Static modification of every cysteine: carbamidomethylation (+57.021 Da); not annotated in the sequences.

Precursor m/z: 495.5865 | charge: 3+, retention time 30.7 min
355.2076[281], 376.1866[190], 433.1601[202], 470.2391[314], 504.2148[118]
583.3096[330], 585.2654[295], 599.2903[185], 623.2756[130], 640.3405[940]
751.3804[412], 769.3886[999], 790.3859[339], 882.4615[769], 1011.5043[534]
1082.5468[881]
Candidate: VATMAEIEGLDAHK, probability 0.99
Elemental formula: C63H105N17O22S; Calculated monoisotopic mass: 1483.7341 Da; Intensity explained: 86%; Bonds covered: 8 of 13; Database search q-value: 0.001; Specificity: one end was not made by the enzyme; Residues the ladder does not order: V1-M4, A12-K14
Fragment ions:
355.2076[281] y3, 376.1866[190] y7-H2O^2, 433.1601[202] ?, 470.2391[314] y4, 504.2148[118] ?
583.3096[330] y5, 585.2654[295] b6-H2O, 599.2903[185] ?, 623.2756[130] ?, 640.3405[940] y6
751.3804[412] y7-H2O, 769.3886[999] y7, 790.3859[339] ?, 882.4615[769] y8, 1011.5043[534] y9
1082.5468[881] y10

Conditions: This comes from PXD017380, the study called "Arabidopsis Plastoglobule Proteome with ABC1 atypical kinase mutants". Derived from Arabidopsis thaliana. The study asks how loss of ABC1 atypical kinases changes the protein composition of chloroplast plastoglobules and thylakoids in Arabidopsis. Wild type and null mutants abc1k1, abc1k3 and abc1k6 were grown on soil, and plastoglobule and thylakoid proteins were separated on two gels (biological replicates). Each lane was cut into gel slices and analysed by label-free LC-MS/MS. Sample details: strain: Col-0; time: 2.5 weeks growth; medium: soil, 16 hour photoperiod. The protease used was trypsin. Spectra were acquired on Q Exactive.